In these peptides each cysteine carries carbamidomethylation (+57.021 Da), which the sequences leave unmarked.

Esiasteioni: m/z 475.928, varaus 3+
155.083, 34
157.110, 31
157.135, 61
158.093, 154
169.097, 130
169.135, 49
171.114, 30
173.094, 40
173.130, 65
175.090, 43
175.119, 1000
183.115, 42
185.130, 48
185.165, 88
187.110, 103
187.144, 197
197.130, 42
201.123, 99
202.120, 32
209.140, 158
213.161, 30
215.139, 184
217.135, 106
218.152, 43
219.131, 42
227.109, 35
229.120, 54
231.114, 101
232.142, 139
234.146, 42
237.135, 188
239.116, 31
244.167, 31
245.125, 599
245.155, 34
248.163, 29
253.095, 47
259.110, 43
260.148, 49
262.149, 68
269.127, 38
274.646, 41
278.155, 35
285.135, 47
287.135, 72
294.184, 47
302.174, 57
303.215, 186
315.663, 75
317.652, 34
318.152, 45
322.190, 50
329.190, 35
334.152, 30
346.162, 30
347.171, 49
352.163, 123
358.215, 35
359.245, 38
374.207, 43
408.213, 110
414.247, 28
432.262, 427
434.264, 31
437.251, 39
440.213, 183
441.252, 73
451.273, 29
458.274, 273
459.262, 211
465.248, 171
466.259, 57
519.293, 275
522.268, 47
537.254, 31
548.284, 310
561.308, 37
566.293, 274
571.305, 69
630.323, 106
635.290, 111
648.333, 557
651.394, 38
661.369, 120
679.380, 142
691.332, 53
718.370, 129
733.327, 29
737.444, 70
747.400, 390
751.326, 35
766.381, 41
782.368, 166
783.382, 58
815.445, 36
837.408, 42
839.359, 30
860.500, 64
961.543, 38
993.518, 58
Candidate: HVDITIVESEKR (prob. 99%)
Modifications: none | Backbone bonds with an ion: 10 of 11 | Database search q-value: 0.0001 | Source protein: PX domain-containing protein (A0A8R2DNT8) | Order not fixed by the main ion series: H1-V2
Identified fragments: 175.119 y1, 303.215 y2, 432.262 y3, 519.293 y4, 260.148 y4^2, 648.333 y5, 747.400 y6, 374.207 y6^2, 860.500 y7, 961.543 y8, 237.135 b2, 352.163 b3, 465.248 b4, 566.293 b5, 679.380 b6, 157.110 y1-H2O, 158.093 y1-NH3, 414.247 y3-H2O, 630.323 y5-H2O, 315.663 y5-H2O^2, 334.152 b3-H2O, 548.284 b5-H2O, 274.646 b5-H2O^2, 661.369 b6-H2O, 209.140 a2, 437.251 a4, 185.165 internal IV-CO, 187.144 internal IT-CO, 197.130 internal IT-H2O, 201.123 internal DI-CO, 213.161 internal IV, 215.139 internal IT, 229.120 internal DI

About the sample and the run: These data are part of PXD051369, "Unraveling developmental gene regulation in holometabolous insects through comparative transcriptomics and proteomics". Derived from Bombyx mori. Enzymatic digestion was performed using trypsin. Mass spectrometer Orbitrap Exploris 480, fragmentation HCD.